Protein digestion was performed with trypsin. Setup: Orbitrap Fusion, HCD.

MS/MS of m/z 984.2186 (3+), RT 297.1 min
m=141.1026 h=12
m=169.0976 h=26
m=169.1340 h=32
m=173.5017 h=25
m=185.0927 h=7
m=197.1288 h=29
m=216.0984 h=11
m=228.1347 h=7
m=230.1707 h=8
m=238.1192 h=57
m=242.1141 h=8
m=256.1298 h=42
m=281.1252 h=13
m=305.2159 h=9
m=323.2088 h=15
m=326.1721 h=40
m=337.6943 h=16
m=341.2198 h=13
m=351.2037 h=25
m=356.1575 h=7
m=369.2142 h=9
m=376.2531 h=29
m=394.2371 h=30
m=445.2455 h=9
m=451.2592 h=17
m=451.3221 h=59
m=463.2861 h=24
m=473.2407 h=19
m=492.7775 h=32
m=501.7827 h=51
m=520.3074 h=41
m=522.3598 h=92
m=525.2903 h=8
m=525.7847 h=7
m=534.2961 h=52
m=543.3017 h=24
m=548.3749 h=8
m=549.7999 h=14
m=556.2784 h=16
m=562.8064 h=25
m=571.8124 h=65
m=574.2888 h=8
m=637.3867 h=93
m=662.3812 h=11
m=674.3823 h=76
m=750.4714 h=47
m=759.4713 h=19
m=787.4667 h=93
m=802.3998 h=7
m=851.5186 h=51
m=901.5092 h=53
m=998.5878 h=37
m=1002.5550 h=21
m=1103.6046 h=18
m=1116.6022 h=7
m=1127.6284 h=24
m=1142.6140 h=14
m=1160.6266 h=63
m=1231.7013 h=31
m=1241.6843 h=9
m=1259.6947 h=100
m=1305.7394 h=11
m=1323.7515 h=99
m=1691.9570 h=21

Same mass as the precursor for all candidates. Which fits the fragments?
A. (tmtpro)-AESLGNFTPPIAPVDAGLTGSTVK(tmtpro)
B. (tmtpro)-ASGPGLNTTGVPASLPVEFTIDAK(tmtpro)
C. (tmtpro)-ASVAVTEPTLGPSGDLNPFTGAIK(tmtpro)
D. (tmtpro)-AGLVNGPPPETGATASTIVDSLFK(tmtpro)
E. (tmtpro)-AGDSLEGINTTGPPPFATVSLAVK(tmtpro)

Candidate B, (tmtpro)-ASGPGLNTTGVPASLPVEFTIDAK(tmtpro).

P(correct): 0.99
Fragment annotation:
141.1026,int(PA-CO)
169.0976,int(PA)
169.1340,int(VP-CO)
197.1288,int(VP)
216.0984,int(NT)
228.1347,int(LN)
238.1192,int(PAS-H2O)
242.1141,int(SGP)
256.1298,int(PAS)
305.2159,cleaved tag
326.1721,int(PVE)
369.2142,int(PASL)
376.2531,b1
451.3221,y1
463.2861,b2
473.2407,int(PVEF)
520.3074,b3
522.3598,y2
574.2888,int(PVEFT)
637.3867,y3
662.3812,y9 2+
674.3823,b5
750.4714,y4
759.4713,a6
787.4667,b6
851.5186,y5
901.5092,b7
998.5878,y6
1002.5550,b8
1103.6046,b9
1127.6284,y7
1142.6140,b10-H2O
1160.6266,b10
1231.7013,a11
1241.6843,b11-H2O
1259.6947,b11
1305.7394,y9-H2O
1323.7515,y9
1691.9570,y13